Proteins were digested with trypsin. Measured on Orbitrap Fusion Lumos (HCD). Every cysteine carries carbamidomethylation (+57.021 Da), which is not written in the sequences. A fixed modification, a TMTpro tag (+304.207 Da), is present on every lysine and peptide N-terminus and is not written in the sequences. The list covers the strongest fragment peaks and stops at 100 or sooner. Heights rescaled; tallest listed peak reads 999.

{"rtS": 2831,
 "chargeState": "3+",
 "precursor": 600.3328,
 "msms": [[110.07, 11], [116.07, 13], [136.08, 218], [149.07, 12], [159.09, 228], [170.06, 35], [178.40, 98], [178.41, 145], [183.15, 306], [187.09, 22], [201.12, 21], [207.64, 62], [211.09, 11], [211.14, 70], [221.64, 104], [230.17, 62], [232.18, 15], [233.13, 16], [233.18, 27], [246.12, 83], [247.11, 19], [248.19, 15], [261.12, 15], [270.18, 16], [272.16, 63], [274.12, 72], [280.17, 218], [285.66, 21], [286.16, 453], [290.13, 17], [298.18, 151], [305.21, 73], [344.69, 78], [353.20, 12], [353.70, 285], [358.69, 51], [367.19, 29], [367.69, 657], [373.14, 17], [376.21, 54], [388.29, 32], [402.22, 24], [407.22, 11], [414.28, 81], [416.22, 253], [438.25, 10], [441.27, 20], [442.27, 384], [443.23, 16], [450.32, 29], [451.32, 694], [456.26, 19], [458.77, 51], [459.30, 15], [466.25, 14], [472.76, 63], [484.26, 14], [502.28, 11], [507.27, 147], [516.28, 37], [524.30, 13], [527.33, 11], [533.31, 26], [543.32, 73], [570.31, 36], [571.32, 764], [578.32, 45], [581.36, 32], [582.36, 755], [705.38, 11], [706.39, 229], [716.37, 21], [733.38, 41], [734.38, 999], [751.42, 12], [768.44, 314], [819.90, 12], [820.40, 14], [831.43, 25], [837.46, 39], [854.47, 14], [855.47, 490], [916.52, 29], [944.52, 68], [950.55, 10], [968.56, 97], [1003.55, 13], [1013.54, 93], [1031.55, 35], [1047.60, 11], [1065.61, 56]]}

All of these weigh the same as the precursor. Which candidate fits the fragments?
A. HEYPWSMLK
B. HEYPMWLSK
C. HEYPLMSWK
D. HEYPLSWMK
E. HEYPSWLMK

It is D, HEYPLSWMK.

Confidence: confident, 99%
Matched peaks: y1 (451.32); y2 (582.36); y3 (768.44); y4 (855.47); y5 (968.56); y6 (1065.61); y6++ (533.31); b1 (442.27); b1++ (221.64); b2 (571.32); b2++ (286.16); b3 (734.38); b3++ (367.69); b4 (831.43); b4++ (416.22); b5 (944.52); b5++ (472.76); b6 (1031.55); b6++ (516.28); y3-NH3 (751.42); y3-NH3++ (376.21); y4-H2O (837.46); y5-H2O (950.55); y6-H2O (1047.60); y6-H2O++ (524.30); b3-H2O (716.37); b3-H2O++ (358.69); b4-H2O++ (407.22); b6-H2O (1013.54); b6-H2O++ (507.27); a1 (414.28); a2 (543.32); a3 (706.39); a5 (916.52); a6 (1003.55); internal PL-CO (183.15); internal LS (201.12); internal PL (211.14); internal YP-CO (233.13); internal SW-CO (246.12); internal YP (261.12); internal SW (274.12); internal PLS-H2O (280.17); internal PLS (298.18); internal PLSW (484.26); H immonium (110.07); Y immonium (136.08); W immonium (159.09); intact tag (305.21)